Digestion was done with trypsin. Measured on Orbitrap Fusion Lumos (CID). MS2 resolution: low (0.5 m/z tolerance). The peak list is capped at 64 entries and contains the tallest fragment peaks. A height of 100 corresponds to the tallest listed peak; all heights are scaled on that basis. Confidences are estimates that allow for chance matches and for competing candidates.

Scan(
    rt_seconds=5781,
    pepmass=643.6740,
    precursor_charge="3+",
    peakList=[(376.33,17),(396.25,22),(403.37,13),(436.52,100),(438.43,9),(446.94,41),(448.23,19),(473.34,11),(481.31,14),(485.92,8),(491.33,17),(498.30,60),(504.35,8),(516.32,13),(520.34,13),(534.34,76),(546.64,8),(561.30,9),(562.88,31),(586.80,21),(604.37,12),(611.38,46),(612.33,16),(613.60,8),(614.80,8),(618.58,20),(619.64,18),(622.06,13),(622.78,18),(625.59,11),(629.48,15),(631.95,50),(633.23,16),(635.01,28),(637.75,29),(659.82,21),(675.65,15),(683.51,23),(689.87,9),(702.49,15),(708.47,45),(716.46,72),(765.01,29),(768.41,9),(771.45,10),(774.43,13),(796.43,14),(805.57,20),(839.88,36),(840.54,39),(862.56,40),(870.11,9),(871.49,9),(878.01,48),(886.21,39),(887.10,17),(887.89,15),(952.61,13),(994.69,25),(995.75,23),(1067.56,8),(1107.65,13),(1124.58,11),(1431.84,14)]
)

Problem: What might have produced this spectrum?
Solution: [+229.1629]-FREEFEGPPLPPER - 0.99

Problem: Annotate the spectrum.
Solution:
  534.34 b6^2+
  716.46 b10^2+
  498.30 y4
  878.01 b13^2+
  611.38 y5
  708.47 y6
  862.56 y8
  562.88 b7^2+
  765.01 b11^2+
  637.75 precursor-18^3+
  396.25 b4^2+
  659.82 b9^2+
  805.57 y7
  612.33 y5 isotope
  481.31 y4-17
  1431.84 b10
  774.43 b4-17
  403.37 y7^2+
  516.32 b2-17
  1124.58 b7
  1067.56 b6

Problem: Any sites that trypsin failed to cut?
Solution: 1, namely after R2.

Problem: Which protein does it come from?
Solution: BEN domain-containing protein 3 (BEND3, Q5T5X7), residues 680 to 693.

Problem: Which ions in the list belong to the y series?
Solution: y4, y5, y6, y7 and y8.

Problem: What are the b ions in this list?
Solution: b4, b6, b7, b9, b10, b11 and b13.